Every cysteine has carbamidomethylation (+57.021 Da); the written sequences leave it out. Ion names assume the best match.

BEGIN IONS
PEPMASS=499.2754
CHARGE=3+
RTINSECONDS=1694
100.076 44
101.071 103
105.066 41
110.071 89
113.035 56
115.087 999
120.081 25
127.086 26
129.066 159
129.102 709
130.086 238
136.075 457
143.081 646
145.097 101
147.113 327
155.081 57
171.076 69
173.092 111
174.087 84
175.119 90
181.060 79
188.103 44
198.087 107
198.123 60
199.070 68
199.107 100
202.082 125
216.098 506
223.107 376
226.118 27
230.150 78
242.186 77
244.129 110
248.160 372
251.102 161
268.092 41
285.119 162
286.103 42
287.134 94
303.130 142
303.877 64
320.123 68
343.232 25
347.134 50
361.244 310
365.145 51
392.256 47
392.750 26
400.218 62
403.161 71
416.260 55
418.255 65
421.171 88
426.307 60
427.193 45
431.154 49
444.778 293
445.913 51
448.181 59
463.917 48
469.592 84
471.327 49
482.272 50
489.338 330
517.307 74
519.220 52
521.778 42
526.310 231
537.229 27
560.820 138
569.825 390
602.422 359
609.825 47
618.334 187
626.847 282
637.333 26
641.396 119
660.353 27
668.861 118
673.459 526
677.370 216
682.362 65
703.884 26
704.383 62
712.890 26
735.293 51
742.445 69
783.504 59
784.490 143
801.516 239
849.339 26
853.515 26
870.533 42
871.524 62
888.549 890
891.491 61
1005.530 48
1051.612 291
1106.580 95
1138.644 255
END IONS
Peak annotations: y1 +K (147.113), y2 +T (248.160), y3 +L (361.244), y4 +K (489.338), y5 +L (602.422), y6 +A (673.459), y7 +Q (801.516), y8 +S (888.549), y8++ (444.778), y9 +Y (1051.612), y9++ (526.310), y10 +S (1138.644), y10++ (569.825), y11++ +N (626.847), y12++ +T (677.370), y13++ +A (712.890), b2 +AA (143.081), b3 +T (244.129), y1-H2O (129.102), y1-NH3 (130.086), y2-H2O (230.150), y3-H2O (343.232), y4-H2O (471.327), y7-H2O (783.504), y7-NH3 (784.490), y7-H2O++ (392.256), y7-NH3++ (392.750), y8-H2O (870.533), y8-NH3 (871.524), y9-H2O++ (517.307), y10-H2O++ (560.820), y11-NH3++ (618.334), y12-NH3++ (668.861), y13-H2O++ (703.884), y13-NH3++ (704.383), b3-H2O (226.118), b5-H2O (427.193), a2 (115.087), int AT-CO (145.097), int AT-H2O (155.081), int AT (173.092), int NS-CO (174.087), int TN-CO (188.103), int TN-H2O (198.087), int NS (202.082), int TN (216.098), int SY-CO (223.107), int LK (242.186), int SY (251.102), int TNS-H2O (285.119), int ATN (287.134), int TNS (303.130), int NSY-H2O (347.134), int NSY (365.145), int SQAL (400.218), int ALKL (426.307), immonium Q (101.071), immonium Y (136.075)
Sequences that fit:
1) AATNSYSQALKLTK - 99%
Mods: none
Mass error: +0.1 ppm
Bond coverage: 13 of 13
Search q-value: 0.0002
Protein match: Protein unc-45 homolog B (UNC45B, Q8IWX7)
Precursor neutral mass: 1494.804 Da
Residues whose order the peaks leave open: none

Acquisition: Source species: Homo sapiens. Proteins were proteolysed with trypsin. The spectra come from Q Exactive, and fragmentation was by HCD.